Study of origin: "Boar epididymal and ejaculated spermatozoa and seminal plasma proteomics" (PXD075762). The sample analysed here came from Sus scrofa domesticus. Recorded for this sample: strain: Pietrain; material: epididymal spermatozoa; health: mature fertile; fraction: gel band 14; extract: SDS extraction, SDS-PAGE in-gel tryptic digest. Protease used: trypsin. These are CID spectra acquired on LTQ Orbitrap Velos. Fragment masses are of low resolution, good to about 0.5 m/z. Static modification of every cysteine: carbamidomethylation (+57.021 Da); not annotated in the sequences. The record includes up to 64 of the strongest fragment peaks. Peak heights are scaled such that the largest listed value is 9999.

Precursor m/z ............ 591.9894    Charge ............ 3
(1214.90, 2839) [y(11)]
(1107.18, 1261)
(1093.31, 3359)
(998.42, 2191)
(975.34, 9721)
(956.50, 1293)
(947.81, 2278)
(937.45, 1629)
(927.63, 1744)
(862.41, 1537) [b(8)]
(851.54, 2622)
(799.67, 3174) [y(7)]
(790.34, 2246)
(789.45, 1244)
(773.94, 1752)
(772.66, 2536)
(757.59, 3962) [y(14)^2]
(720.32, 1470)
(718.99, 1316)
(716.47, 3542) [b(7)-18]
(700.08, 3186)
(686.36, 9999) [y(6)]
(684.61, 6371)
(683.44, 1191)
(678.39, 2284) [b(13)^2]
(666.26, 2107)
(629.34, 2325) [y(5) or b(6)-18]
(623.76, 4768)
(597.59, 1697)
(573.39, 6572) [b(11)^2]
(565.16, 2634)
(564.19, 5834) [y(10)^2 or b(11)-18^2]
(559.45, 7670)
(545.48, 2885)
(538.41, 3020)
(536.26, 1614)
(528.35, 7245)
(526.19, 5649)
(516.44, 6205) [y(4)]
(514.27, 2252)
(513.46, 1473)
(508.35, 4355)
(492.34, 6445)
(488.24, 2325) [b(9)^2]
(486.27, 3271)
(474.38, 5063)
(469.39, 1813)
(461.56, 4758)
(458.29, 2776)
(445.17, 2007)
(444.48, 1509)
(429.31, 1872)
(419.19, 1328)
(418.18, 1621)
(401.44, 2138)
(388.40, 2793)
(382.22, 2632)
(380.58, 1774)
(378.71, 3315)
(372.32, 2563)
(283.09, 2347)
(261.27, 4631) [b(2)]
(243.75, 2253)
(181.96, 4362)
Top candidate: FLPDSSSQILGLPLMR
ID confidence: 0.99
Formula: C80H132N20O23S
Calculated mass: 1772.9495 Da
Explained intensity: 27%
Measured neutral mass: 1772.946 Da
Residues whose order the peaks leave open: F1-L2, P3-S5, S6-Q8, L14-R16